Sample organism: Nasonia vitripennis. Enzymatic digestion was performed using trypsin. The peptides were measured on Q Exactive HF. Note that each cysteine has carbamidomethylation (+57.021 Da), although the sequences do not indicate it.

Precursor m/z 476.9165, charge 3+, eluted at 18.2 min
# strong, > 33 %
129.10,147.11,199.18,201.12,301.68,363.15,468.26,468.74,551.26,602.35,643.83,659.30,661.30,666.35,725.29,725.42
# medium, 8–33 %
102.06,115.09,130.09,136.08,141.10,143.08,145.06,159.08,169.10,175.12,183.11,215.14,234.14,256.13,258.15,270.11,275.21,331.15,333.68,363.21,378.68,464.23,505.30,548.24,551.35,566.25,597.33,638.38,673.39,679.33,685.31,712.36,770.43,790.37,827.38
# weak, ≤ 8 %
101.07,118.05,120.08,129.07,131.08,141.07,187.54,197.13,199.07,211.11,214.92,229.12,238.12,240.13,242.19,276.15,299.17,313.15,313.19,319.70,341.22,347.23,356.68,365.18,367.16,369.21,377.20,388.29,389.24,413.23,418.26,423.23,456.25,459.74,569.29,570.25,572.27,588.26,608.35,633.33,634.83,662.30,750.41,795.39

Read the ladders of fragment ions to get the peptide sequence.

The 3+ precursor at m/z 476.9165 corresponds to a neutral mass of 1427.728 Da.

With water plus a proton (19.018) as the starting point, the y ladder from the C-terminus reads:
y1 147.11: +128.09 = K
y2 234.14: +87.03 = S
y3 347.23: +113.09 = L/I
y4 418.26: +71.03 = A
y5 505.30: +87.04 = S
y6 602.35: +97.05 = P
y7 673.39: +71.04 = A
y8 770.43: +97.04 = P
Gap from the last y ion to MH+: 658.30 = a stretch of undetermined residues

In the b series, reading runs from the N-terminus and begins at a proton (1.007):
b2 145.06: +144.05 = a gap (could be G + S, in either order)
b 588.26: +443.20 = a stretch of undetermined residues
b 659.30: +71.04 = A
b 827.38: +168.08 = a gap (could be A + P, in either order)

That gives [gap 144.05][gap 443.20]APAPSALSK; these steps do not settle the rest. L stands for leucine or isoleucine, which have the same mass.

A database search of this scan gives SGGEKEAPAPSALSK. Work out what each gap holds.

144.05 Da is SG, whose residues add up to 144.053.
443.20 Da is GEKE, whose residues add up to 443.202.
Calculated mass 1427.726 Da; observed 1427.728 Da.

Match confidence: confident, 99%
Fragment assignments: y6 602.35; b7 659.30; y1-H2O 129.10; y1 147.11; y4-NH3++ 201.12; y6++ 301.68; y1-NH3 130.09; imm(E) 102.06; y5 505.30; y2 234.14; b8++ 378.68; y7 673.39; int APS 256.13; b9 827.38; y8 770.43; b2 145.06; y4 418.26; int PSAL 369.21; b6 588.26; y3 347.23; int PSALS 456.25; int APA 240.13; int APS-H2O 238.12; b6-H2O 570.25
Probably mixed in: EVSSYIKK, charge 2, m/z 477.27; its peaks: b2 229.12; y2 275.21; y3 388.29; y5 638.38; b6 679.33; y6 725.42